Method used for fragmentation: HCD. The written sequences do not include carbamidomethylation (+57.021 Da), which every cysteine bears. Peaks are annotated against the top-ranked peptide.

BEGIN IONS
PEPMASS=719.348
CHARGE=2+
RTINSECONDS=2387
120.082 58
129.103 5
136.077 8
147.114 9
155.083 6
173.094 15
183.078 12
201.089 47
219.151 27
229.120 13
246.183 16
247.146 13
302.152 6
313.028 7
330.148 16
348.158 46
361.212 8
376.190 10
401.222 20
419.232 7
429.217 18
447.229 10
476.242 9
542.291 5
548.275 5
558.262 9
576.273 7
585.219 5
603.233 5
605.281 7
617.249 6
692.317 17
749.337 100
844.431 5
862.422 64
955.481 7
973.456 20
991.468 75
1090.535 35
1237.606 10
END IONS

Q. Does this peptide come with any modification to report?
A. No, none.

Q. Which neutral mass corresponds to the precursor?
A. 1436.681 Da, from (m/z − 1.00728) × 2.

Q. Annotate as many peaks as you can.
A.
y1	147.114
y2	246.183
y3	361.212
y4	476.242
y5	605.281
y6	692.317
y7	749.337
y8	862.422
y9	991.468
y10	1090.535
y11	1237.606
b2	201.089
b3	348.158
b4	447.229
b5	576.273
y1-H2O	129.103
y9-H2O	973.456
b2-H2O	183.078
b3-H2O	330.148
b4-H2O	429.217
b5-H2O	558.262
a2	173.094
a4	419.232
a5	548.275
internal FV-CO	219.151
internal VE	229.120
internal FV	247.146
internal FVE	376.190
immonium F	120.082

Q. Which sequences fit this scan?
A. EAFVELGSEDDVK
Reliability: 0.99

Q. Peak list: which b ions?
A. b2, b3, b4 and b5.

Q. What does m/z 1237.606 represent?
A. The peak at m/z 1237.606 belongs to y11, i.e. the last 11 residues (FVELGSEDDVK), charge 1+.

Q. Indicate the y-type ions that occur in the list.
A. y1, y2, y3, y4, y5, y6, y7, y8, y9, y10 and y11.